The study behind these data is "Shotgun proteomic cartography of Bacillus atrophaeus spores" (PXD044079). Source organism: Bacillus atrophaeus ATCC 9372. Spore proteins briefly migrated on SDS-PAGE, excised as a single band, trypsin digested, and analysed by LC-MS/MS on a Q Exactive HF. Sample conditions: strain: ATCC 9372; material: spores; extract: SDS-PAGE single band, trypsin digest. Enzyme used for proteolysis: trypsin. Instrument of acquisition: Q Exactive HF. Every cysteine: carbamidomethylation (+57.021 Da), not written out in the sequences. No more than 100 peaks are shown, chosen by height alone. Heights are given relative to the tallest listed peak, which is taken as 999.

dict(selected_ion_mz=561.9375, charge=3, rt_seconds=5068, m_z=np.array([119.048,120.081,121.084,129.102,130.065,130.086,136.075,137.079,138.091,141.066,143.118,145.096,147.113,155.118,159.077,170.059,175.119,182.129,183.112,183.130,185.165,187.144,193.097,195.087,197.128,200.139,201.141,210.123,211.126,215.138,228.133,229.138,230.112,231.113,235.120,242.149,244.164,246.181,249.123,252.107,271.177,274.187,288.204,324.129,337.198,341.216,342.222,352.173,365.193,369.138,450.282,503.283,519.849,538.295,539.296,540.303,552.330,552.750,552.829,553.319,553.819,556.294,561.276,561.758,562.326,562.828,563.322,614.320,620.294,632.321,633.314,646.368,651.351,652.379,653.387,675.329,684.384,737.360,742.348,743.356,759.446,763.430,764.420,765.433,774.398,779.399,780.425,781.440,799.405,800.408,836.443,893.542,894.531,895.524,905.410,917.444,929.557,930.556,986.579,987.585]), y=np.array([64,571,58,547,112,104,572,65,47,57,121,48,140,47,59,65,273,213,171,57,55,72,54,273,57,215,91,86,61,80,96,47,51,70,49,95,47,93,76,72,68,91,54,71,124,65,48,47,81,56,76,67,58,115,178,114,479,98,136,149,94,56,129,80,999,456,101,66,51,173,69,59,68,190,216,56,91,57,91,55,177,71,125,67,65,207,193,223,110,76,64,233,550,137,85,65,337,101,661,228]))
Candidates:
1) GEHLFTGYFEQEVK: near certain
Formula: C78H110N18O24
Precursor error: -2.0 ppm
Matched intensity: 21%
From protein: ABC efflux transporter ATP-binding protein (BATR1942_01305, A0ABN3Z5I5)
Protein's organism: Bacillus atrophaeus
Measured neutral mass: 1682.791 Da
Ions assigned: 120.081 = imm. F, 121.084 = imm. F iso1, 129.102 = y1-H2O, 130.086 = y1-NH3, 136.075 = imm. Y, 137.079 = imm. Y iso1, 147.113 = y1, 159.077 = a2, 246.181 = y2, 324.129 = b3, 503.283 = y4, 614.320 = y5-H2O, 632.321 = y5, 742.348 = b7, 743.356 = b7 iso1, 779.399 = y6, 905.410 = b8
Probable co-eluting peptide: HGGILQMVLR, 2+, precursor 562.32. Ions: 175.119 = y1, 195.087 = b2, 252.107 = b3, 288.204 = y2, 365.193 = b4, 646.368 = y5, 759.446 = y6, 836.443 = b8, 929.557 = y8, 986.579 = y9